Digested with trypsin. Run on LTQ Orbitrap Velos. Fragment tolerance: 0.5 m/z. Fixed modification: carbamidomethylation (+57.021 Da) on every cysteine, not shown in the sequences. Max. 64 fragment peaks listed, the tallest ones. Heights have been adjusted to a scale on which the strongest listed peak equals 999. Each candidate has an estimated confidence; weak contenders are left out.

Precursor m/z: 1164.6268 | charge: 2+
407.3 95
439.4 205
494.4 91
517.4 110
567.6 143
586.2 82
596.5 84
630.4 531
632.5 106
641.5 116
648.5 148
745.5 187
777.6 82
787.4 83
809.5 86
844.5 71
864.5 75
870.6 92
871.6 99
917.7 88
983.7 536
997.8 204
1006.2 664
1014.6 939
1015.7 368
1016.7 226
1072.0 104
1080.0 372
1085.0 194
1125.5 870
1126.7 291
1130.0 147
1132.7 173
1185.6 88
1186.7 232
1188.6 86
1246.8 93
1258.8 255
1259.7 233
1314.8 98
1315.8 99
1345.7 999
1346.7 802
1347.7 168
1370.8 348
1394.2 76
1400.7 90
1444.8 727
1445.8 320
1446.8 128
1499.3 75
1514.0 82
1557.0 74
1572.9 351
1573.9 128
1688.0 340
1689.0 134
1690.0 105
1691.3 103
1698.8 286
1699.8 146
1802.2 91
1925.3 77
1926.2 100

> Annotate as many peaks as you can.
517.4 y4, 630.4 y5 +L, 745.5 y6 +D, 917.7 y8 +TA, 1014.6 y9 +P, 1258.8 y11 +DE, 1345.7 y12 +S, 1444.8 y13 +V, 1572.9 y14 +K, 1688.0 y15 +D, 844.5 y15++, 1006.2 y18++ +PLL, 1080.0 y19++ +F, 641.5 b6, 983.7 b9 +DKV, 1185.6 b11 +SD, 1314.8 b12 +E, 1925.3 b18, 1015.7 y9 isotope, 1259.7 y11 isotope, 1315.8 b12 isotope, 1346.7 y12 isotope, 1445.8 y13 isotope, 1573.9 y14 isotope, 1689.0 y15 isotope, 1926.2 b18 isotope

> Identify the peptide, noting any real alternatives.
GIFPLLDKVSDEPTADLLTQR
Conf.: secure, 99%

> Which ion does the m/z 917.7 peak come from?
m/z 917.7, ion y8, the last 8 residues (TADLLTQR), charge 1+.

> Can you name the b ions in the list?
b6, b9, b11, b12 and b18.

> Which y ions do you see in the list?
y4, y5, y6, y8, y9, y11, y12, y13, y14, y15, y18 and y19.

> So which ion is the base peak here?
That peak, m/z 1345.7, is y12: the last 12 residues (SDEPTADLLTQR), charge 1+.